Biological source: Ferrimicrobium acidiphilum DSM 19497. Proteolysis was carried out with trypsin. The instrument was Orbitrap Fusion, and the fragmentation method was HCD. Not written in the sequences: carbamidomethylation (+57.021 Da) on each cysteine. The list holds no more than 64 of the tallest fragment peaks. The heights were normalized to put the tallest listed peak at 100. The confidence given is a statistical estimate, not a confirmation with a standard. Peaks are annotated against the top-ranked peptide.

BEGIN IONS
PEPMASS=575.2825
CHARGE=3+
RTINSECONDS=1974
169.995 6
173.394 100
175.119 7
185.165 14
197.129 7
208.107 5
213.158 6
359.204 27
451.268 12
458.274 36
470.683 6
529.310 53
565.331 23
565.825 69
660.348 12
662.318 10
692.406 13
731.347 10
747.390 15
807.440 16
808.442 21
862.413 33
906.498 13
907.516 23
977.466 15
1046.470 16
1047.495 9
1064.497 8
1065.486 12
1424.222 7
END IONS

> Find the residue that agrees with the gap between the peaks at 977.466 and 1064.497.
The separation is 87.031, consistent with serine (S) at residue mass 87.032.

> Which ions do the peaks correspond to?
y1 +R = 175.119 | y3 +SP = 359.204 | y4 +V = 458.274 | y5 +A = 529.310 | y6 +M = 660.348 | y7 +S = 747.390 | y8 +D = 862.413 | b2 +VL = 213.158 | b7 = 662.318 | b10 +SID = 977.466 | b11 +S = 1064.497 | b8-H2O = 731.347 | b11-H2O = 1046.470 | a2 = 185.165

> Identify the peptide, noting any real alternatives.
VLGDGGYSIDSMAVSPR
Conf.: 99%
Not ruled out: none